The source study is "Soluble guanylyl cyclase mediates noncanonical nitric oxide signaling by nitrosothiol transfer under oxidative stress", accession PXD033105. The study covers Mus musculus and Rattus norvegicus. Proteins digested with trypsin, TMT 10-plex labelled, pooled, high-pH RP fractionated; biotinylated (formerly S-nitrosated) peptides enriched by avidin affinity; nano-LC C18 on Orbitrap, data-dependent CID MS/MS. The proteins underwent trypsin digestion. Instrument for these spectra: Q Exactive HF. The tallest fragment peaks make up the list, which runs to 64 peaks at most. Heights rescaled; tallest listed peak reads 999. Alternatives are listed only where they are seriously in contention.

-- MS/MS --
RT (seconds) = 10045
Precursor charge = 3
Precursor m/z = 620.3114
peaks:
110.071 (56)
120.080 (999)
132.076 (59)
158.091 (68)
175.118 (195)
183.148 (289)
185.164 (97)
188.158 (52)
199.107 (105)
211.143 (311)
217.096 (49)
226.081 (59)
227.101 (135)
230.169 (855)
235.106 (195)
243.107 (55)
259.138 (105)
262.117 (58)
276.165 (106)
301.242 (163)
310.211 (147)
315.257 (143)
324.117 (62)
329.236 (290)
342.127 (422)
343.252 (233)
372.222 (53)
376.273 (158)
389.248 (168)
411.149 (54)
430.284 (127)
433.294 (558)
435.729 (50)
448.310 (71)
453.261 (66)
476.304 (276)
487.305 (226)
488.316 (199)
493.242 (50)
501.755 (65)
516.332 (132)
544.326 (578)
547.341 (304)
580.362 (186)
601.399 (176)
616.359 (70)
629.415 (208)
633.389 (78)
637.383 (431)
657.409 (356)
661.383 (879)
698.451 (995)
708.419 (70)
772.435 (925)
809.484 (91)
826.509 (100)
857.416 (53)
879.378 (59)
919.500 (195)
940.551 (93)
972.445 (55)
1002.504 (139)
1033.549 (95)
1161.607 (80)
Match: [+229.1629]-VFANPEDC[+45.9877]AGFGK[+229.1629] (prob. 0.99)
Modifications: a TMT 6/10/11-plex tag on the N-terminus, methylthio (MMTS) blocking on C8 and a TMT 6/10/11-plex tag on K13
Chemical formula: C77[13C]8H129N17[15N]2O23S2
Monoisotopic mass: 1857.9159 Da
Share of listed intensity explained: 44%
Bond coverage: 11 of 12
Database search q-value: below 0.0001
Neutral mass: 1857.912 Da
Residues the ladder does not order: P5-E6
Ions assigned: 376.273 = y1+ +K[+229.1629], 433.294 = y2+ +G, 580.362 = y3+ +F, 637.383 = y4+ +G, 708.419 = y5+ +A, 857.416 = y6+ +C[+45.9877], 972.445 = y7+ +D, 329.236 = b1+ +[+229.1629]-V, 476.304 = b2+ +F, 547.341 = b3+ +A, 661.383 = b4+ +N, 1002.504 = b7+ +PED, 301.242 = a1+, 448.310 = a2+, 633.389 = a4+, 262.117 = internal-GFG, 324.117 = internal-PED-H2O, 342.127 = internal-PED, 120.080 = F immonium, 230.169 = tag ion
Apparently also in the isolation window: [+229.1629]-LSGGIDFNQPLVITR/3 at m/z 620.36, with 175.118 = y1+, 276.165 = y2+, 389.248 = y3+, 430.284 = b2+, 487.305 = b3+, 488.316 = y4+, 544.326 = b4+, 601.399 = y5+, 657.409 = b5+, 698.451 = y6+, 772.435 = b6+, 826.509 = y7+, 919.500 = b7+, 940.551 = y8+, 1033.549 = b8+, 1161.607 = b9+